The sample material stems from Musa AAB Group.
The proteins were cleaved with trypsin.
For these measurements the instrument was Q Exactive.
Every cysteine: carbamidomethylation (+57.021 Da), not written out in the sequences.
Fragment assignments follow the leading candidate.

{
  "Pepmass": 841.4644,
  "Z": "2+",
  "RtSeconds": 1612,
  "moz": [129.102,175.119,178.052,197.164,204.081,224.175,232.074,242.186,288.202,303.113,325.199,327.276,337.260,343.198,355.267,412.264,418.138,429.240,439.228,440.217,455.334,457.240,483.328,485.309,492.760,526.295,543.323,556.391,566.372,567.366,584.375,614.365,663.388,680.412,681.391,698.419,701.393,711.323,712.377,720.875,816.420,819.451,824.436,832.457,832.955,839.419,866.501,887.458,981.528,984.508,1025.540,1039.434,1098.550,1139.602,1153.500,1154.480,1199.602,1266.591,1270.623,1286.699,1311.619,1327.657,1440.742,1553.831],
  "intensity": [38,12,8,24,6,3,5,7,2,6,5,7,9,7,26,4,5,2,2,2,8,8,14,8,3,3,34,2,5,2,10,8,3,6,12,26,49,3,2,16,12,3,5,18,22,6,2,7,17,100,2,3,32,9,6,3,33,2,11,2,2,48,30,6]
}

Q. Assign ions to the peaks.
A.
m/z 175.119: y1 +R
m/z 288.202: y2 +I
m/z 543.323: y5 +PGT
m/z 614.365: y6 +A
m/z 701.393: y7 +S
m/z 816.420: y8 +D
m/z 887.458: y9 +A
m/z 984.508: y10 +P
m/z 492.760: y10²⁺
m/z 1098.550: y11 +N
m/z 1199.602: y12 +T
m/z 1327.657: y14 +GA
m/z 1440.742: y15 +I
m/z 720.875: y15²⁺
m/z 1553.831: y16 +I
m/z 242.186: b2 +KI
m/z 355.267: b3 +I
m/z 483.328: b5 +GA
m/z 584.375: b6 +T
m/z 698.419: b7 +N
m/z 866.501: b9 +PA
m/z 981.528: b10 +D
m/z 1139.602: b12 +SA
m/z 429.240: y4-NH3
m/z 526.295: y5-NH3
m/z 224.175: b2-H2O
m/z 337.260: b3-H2O
m/z 680.412: b7-H2O
m/z 681.391: b7-NH3
m/z 327.276: a3
m/z 455.334: a5
m/z 832.457: precursor-H2O²⁺
m/z 832.955: precursor-NH3²⁺
m/z 343.198: IGAT internal

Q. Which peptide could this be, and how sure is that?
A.
  KIIGATNPADSAPGTIR - almost certain

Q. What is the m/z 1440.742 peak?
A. m/z 1440.742 is assigned as y15, that is, the last 15 residues (IGATNPADSAPGTIR), charge 1+.

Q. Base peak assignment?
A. Ion y10 is the peak at m/z 984.508: the last 10 residues (PADSAPGTIR), charge 1+.

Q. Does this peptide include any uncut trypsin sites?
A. 1: after K1.

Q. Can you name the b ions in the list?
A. b2, b3, b5, b6, b7, b9, b10 and b12.